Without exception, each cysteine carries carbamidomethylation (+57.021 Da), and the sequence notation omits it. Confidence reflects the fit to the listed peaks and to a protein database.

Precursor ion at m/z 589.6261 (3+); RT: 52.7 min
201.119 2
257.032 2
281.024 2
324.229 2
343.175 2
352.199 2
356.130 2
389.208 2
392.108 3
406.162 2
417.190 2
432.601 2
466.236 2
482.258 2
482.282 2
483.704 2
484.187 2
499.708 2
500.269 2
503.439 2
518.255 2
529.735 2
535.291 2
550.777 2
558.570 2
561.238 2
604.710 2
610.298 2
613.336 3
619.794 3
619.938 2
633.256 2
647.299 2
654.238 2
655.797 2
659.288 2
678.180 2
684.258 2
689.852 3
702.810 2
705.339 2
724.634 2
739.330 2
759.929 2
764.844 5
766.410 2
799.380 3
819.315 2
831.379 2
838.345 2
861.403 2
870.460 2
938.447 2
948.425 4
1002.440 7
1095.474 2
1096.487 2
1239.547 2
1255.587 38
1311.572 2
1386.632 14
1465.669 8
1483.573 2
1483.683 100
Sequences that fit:
1. GLLPMPRPEEEEVDR	80%
2. something else	20%
Neutral mass: 1765.856 Da
Explained peaks: 389.208 is y3; 518.255 is y4; 647.299 is y5; 1002.440 is y8; 1255.587 is y10; 1386.632 is y11; 1483.683 is y12; 619.794 is y10-NH3^2+; 1465.669 is y12-H2O; 324.229 is int. LLP; 482.258 is int. PMPR

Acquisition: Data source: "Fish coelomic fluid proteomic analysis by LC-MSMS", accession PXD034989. The digesting enzyme was trypsin. The instrument in this experiment was timsTOF Pro.